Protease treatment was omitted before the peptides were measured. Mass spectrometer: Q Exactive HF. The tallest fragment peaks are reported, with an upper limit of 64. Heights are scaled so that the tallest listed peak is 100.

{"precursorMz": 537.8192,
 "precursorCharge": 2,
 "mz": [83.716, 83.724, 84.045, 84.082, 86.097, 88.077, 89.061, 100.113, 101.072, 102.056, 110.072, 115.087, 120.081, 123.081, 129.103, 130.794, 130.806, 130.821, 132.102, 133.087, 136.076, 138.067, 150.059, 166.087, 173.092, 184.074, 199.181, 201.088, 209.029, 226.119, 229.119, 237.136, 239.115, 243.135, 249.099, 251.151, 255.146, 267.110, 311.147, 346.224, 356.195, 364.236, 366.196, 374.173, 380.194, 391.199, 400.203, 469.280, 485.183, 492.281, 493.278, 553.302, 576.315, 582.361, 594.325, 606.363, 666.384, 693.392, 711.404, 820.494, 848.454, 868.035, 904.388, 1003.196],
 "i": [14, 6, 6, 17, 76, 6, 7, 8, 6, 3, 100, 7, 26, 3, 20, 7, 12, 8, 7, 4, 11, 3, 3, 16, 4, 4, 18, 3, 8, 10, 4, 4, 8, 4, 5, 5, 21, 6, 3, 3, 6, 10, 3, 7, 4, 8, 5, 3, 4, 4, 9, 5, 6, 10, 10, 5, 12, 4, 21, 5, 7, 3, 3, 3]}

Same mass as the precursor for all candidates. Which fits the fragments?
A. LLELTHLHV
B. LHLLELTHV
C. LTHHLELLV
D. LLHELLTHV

Option D: LLHELLTHV. Per candidate, the matched b and y ions number 3 for A, 8 for B, 1 for C and 10 for D.

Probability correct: 99%
Explained peaks: 84.045 imm(E-H2O) | 86.097 imm(L/I) | 102.056 imm(E) | 110.072 imm(H) | 199.181 a2 | 237.136 y2-H2O | 239.115 int. TH | 243.135 int. EL | 249.099 int. HE-H2O | 251.151 int. LH | 255.146 y2 | 267.110 int. HE | 346.224 b3-H2O | 356.195 y3 | 364.236 b3 | 380.194 int. LHE | 469.280 y4 | 493.278 b4 | 582.361 y5 | 606.363 b5 | 693.392 y6-H2O | 711.404 y6 | 820.494 b7 | 848.454 y7